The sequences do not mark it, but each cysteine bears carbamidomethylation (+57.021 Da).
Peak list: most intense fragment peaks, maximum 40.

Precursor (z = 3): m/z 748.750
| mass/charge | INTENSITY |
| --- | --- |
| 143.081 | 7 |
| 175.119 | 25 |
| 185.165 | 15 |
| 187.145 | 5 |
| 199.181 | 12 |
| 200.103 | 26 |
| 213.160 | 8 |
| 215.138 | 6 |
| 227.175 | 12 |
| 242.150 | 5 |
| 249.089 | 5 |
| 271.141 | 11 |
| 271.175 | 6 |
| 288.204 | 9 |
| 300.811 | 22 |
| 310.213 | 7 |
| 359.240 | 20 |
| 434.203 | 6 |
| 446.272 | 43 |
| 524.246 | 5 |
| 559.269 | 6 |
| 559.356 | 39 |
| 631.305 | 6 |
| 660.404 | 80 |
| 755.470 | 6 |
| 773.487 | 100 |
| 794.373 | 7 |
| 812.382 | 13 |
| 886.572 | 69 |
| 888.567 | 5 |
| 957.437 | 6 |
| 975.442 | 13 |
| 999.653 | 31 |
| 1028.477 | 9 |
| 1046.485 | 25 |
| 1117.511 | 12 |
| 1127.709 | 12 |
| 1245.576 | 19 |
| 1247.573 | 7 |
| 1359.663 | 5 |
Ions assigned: 143.08 (int(AA)); 175.12 (y1); 185.17 (a2); 187.15 (int(LT-CO)); 199.18 (int(LL-CO)); 200.10 (int(AQ)); 213.16 (b2); 215.14 (int(LT)); 227.18 (int(LL)); 242.15 (int(QL)); 249.09 (int(TM[Oxidation])); 271.14 (int(AAQ)); 271.18 (y2-NH3); 288.20 (y2); 359.24 (y3); 434.20 (int(YAAQ)); 446.27 (y4); 559.36 (y5); 631.31 (b6-H2O); 660.40 (y6); 755.47 (y7-H2O); 773.49 (y7); 794.37 (b7-H2O); 812.38 (b7); 886.57 (y8); 957.44 (b8-H2O); 975.44 (b8); 999.65 (y9); 1028.48 (b9-H2O); 1046.49 (b9); 1117.51 (b10); 1127.71 (y10); 1245.58 (b11)
What it could be: {"LVTM[Oxidation]STYYAAQLLLTLSALR": 0.99}
Modified residues: oxidation on M4
Formula: C102H170N24O30S
Calculated monoisotopic mass: 2243.2235 Da
Intensity explained: 92%
Bond coverage: 14 of 19
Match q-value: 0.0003
Organism: Rattus norvegicus
Order not shown by the fragments: L1-V2, T3-Y7

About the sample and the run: The sample material stems from Rattus norvegicus. Conditions of this sample: strain: Sprague-Dawley; material: liver; treatment: disulfiram; dose: 100 mg/kg body weight; medium: standard diet; time: 12 weeks. The digest was prepared with trypsin. The instrument was Q Exactive, and the fragmentation method was HCD.